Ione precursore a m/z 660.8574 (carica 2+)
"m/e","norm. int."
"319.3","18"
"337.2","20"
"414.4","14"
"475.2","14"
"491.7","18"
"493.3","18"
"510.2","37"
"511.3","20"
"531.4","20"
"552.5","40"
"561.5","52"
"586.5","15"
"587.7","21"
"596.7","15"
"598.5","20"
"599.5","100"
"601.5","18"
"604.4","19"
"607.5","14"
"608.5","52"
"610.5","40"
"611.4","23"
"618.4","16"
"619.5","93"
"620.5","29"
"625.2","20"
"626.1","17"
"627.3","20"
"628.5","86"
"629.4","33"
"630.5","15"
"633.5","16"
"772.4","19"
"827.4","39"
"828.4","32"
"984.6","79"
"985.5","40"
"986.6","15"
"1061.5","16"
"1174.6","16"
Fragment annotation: 984.6 (y9) | 561.5 (y10^2) | 985.5 (y9+i) | 337.2 (b3) | 531.4 (b5-H2O or b10^2) | 772.4 (y7) | 319.3 (b3-H2O) | 1061.5 (b10) | 1174.6 (b11) | 586.5 (y6)
Likeliest peptide: KAHPDWSPAAIK (confidence 0.99)
PTMs: none; Elemental formula: C61H93N17O16; Theoretical neutral mass: 1319.6986 Da; Cleavages seen: 6 of 11; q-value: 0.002; Measured neutral mass: 1319.700 Da; Order not shown by the fragments: K1-A2, P4-D5, S7-A10

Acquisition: The sample comes from Arabidopsis thaliana. The sample: strain: Col-0; material: whole seedlings; genotype: wild type; treatment: GFP-Trap pull-down; time: 2 weeks; medium: half-strength MS agar; extract: GFP-Trap co-immunoprecipitate, in-gel trypsin digest. Digested with trypsin. Peptides were fragmented with CID and the spectra were recorded on LTQ Orbitrap Velos. Low-resolution MS/MS; allow 0.5 m/z on fragment masses.